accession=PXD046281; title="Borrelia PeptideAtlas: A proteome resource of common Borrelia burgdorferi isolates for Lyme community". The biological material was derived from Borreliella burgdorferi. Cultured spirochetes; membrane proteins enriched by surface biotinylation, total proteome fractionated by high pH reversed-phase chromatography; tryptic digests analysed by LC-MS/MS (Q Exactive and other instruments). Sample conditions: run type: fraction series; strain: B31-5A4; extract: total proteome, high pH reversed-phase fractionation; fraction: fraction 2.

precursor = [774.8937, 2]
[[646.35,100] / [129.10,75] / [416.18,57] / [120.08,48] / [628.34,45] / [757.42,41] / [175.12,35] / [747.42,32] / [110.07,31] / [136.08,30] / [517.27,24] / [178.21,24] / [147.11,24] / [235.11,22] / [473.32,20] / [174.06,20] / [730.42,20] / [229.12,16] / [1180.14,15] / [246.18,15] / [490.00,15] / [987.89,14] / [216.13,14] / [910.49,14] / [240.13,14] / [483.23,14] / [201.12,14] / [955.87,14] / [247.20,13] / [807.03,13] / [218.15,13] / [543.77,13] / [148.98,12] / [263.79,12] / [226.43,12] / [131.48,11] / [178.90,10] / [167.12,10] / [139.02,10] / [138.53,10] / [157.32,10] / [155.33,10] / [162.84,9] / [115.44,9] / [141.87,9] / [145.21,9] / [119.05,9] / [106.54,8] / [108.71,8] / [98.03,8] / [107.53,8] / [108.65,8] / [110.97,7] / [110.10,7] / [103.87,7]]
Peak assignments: no assignments
Sequence: no confident match
Neutral mass: 1547.773 Da